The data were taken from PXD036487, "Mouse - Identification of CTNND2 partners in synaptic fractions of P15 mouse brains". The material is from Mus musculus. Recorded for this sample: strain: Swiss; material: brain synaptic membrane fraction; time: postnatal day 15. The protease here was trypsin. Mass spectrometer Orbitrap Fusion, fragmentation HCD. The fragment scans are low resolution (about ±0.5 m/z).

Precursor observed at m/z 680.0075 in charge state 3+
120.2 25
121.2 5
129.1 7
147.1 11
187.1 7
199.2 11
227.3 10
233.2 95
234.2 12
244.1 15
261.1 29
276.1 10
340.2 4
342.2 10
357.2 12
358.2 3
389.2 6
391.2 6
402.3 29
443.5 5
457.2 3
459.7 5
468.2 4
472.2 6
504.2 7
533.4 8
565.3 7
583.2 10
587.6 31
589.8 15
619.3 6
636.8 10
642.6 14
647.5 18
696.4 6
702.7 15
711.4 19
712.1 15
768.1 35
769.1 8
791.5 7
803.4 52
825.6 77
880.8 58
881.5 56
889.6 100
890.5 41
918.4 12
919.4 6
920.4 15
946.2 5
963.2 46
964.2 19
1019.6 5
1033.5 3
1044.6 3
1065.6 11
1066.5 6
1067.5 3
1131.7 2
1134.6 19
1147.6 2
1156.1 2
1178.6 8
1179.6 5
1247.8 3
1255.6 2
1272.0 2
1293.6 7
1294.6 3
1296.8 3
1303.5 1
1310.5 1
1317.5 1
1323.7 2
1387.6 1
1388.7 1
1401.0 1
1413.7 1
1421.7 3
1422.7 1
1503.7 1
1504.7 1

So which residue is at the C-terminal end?
Lysine [K].

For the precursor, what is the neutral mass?
2037.001 Da, calculated as (m/z − 1.00728) × 3.

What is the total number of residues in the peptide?
Residues: 17.

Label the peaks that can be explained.
147.1 -> y1 +K | 619.3 -> y5 | 803.4 -> y7 +PS | 402.3 -> y7^2+ | 918.4 -> y8 +D | 459.7 -> y8^2+ | 1065.6 -> y9 +F | 533.4 -> y9^2+ | 1178.6 -> y10 +L | 589.8 -> y10^2+ | 1293.6 -> y11 +D | 647.5 -> y11^2+ | 1421.7 -> y12 +Q | 711.4 -> y12^2+ | 768.1 -> y13^2+ +L | 825.6 -> y14^2+ +D | 889.6 -> y15^2+ +Q | 963.2 -> y16^2+ +F | 642.6 -> y16^3+ | 261.1 -> b2 +LF | 389.2 -> b3 +Q | 504.2 -> b4 +D | 129.1 -> y1-H2O | 233.2 -> a2 | 702.7 -> y12-H2O^2+ or y12-NH3^2+ | 120.2 -> F immonium | 919.4 -> y8 isotope | 1066.5 -> y9 isotope | 1179.6 -> y10 isotope | 1294.6 -> y11 isotope | 1422.7 -> y12 isotope

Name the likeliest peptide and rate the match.
LFQDLQDLFDPSRNMAK
Estimated confidence: secure

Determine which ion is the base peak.
The ion observed at m/z 889.6 is y15^2+. It represents the last 15 residues (QDLQDLFDPSRNMAK), charge 2+.

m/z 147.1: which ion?
m/z 147.1 is identified as y1, representing the last residue (K), charge 1+.

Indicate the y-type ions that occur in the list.
y1, y5, y7, y8, y9, y10, y11, y12, y13, y14, y15 and y16.

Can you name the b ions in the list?
b2, b3 and b4.